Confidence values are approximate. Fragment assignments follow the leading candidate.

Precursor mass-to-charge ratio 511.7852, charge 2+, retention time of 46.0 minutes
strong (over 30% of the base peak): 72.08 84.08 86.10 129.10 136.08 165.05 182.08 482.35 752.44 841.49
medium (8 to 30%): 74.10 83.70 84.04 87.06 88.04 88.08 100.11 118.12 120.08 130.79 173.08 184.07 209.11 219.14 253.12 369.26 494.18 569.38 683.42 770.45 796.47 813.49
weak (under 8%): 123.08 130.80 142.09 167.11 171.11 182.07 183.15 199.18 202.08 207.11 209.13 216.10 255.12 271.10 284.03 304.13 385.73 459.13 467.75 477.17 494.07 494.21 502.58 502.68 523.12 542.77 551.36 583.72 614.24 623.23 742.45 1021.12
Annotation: y(1) at 182.08, y(2) at 253.12, b(3) at 369.26, b(4) at 482.35, b(5) at 569.38, b(6) at 683.42, b(7) at 770.45, b(7)(2+) at 385.73, b(8) at 841.49, b(5)-H2O at 551.36, b(7)-H2O at 752.44, a(7) at 742.45, a(8) at 813.49, internal-SN-H2O at 184.07, internal-SN at 202.08, immonium V at 72.08, immonium L/I at 86.10, immonium N at 87.06, immonium Y at 136.08
Putative peptide: RVIISNSAY, probability 0.99
PTMs: none
Chemical formula: C45H75N13O14
Explained intensity: 49%
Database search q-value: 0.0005
From protein: Putative GTP-binding protein 6 (GTPBP6, O43824)
Organism: Homo sapiens
Order not fixed by the main ion series: R1-I3

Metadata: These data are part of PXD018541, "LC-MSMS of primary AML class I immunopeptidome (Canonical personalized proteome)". The material is from Homo sapiens. Recorded for this sample: material: leukemic blasts; clinical group: acute myeloid leukemia; extract: MHC class I peptides. The peptides were analyzed without enzymatic digestion. The mass spectrometer was Q Exactive HF.